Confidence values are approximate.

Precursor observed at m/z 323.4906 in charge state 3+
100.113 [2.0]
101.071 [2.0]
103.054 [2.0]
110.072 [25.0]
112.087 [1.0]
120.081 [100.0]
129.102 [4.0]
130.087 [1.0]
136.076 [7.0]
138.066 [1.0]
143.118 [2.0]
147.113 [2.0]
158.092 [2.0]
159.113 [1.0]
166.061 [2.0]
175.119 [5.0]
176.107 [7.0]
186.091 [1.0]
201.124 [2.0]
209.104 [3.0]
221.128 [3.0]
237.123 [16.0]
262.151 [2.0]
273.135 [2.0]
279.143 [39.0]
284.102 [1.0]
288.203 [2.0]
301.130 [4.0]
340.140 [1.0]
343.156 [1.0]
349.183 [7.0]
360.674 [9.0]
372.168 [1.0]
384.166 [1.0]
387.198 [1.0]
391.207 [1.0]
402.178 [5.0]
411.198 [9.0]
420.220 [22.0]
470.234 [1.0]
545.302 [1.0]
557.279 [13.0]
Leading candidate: FTYHASSR, probability 99%
Monoisotopic mass: 967.4512 Da | Share of listed intensity explained: 83% | Bond coverage: 7 of 7 | Measured neutral mass: 967.450 Da
Peak annotations: 120.08 immonium F, 279.14 y5^2, 110.07 immonium H, 420.22 y4, 557.28 y5, 360.67 y6^2, 411.20 y7^2, 136.08 immonium Y, 349.18 y3, 175.12 y1, 402.18 int. TYH, 301.13 int. YH, 209.10 int. HA, 221.13 a2, 158.09 y1-17, 262.15 y2, 273.14 int. YH-28, 112.09 immonium R-17, 372.17 int. YHA, 384.17 int. TYH-18

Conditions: The sample comes from Mus musculus. Recorded for this sample: material: brain. Proteolysis: trypsin. Which instrument? Q Exactive.